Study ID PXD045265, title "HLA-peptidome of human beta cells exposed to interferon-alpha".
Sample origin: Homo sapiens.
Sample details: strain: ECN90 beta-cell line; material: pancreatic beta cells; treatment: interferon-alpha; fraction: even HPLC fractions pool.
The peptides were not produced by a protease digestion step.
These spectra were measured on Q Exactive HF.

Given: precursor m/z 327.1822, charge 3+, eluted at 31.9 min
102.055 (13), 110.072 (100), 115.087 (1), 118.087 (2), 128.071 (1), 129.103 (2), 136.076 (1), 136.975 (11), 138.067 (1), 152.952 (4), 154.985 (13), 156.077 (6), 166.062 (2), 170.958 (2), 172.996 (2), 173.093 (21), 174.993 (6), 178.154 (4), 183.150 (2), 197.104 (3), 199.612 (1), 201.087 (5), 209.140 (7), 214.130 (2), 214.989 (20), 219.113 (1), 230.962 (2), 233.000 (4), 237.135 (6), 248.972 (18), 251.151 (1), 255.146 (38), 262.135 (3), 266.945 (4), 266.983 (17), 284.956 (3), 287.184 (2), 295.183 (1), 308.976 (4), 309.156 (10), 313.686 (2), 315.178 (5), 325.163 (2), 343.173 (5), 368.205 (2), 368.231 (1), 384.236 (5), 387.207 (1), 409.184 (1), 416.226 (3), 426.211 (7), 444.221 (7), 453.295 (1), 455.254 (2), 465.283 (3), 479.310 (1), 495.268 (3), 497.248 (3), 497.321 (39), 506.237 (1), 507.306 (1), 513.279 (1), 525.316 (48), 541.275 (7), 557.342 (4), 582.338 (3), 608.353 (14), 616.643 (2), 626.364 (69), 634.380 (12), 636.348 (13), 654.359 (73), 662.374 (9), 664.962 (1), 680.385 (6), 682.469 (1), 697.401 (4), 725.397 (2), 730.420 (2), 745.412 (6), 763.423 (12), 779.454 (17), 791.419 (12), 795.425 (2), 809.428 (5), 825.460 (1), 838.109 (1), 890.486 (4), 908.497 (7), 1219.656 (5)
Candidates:
  AEGRTPIHV: probable
Calculated mass: 978.5247 Da; Error: +0.1 ppm; Cleavages seen: 6 of 8; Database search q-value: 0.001; Protein's organism: Homo sapiens; Observed mass: 978.525 Da; Order not fixed by the main ion series: G3-T5
Ion assignments:
m/z 118.087: y1 +V
m/z 255.146: y2 +H
m/z 368.231: y3 +I
m/z 465.283: y4 +P
m/z 779.454: y7 +GRT
m/z 908.497: y8 +E
m/z 201.087: b2 +AE
m/z 725.397: b7
m/z 237.135: y2-18
m/z 890.486: y8-18
m/z 497.248: b5-18
m/z 173.093: a2
m/z 697.401: a7
m/z 315.178: int. GRT
m/z 325.163: int. EGR-18
m/z 343.173: int. EGR
m/z 444.221: int. EGRT
m/z 102.055: imm. E
m/z 110.072: imm. H